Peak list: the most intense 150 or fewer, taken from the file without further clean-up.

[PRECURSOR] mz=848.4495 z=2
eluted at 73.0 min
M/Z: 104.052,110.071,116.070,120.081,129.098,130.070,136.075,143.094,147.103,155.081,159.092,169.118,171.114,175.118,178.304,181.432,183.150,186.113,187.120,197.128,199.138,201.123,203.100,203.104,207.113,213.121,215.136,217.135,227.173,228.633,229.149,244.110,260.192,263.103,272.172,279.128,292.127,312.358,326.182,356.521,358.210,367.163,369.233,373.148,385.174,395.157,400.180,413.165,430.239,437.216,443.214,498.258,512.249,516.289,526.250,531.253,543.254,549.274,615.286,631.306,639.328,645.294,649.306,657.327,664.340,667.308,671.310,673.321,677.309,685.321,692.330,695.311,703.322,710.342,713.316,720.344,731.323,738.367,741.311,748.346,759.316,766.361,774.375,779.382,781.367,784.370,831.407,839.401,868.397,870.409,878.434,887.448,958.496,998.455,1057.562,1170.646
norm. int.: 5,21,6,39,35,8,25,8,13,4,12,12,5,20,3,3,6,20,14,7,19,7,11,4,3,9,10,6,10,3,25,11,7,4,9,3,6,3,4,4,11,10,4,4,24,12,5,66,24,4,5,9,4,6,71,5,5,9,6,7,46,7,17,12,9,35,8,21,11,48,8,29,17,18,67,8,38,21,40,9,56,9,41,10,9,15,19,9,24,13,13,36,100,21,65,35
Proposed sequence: (pyro)-QDSVLLVALTNEPSAR (99%)
Elemental formula: C73H122N20O26; Monoisotopic mass: 1694.8839 Da; Precursor mass error: +0.3 ppm; Matched intensity: 34%; Bonds covered: 9 of 15; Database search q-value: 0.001; Residues the ladder does not order: Q1-V4, N11-E12, P13-A15
Labelled peaks: 175.12 [y1]; 385.17 [a4]; 395.16 [b4-H2O]; 413.17 [b4]; 430.24 [y4]; 526.25 [b5]; 639.33 [b6]; 673.32 [y6]; 774.38 [y7]; 887.45 [y8]; 958.50 [y9]; 1057.56 [y10]; 1170.65 [y11]

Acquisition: Digestion of the proteins employed trypsin.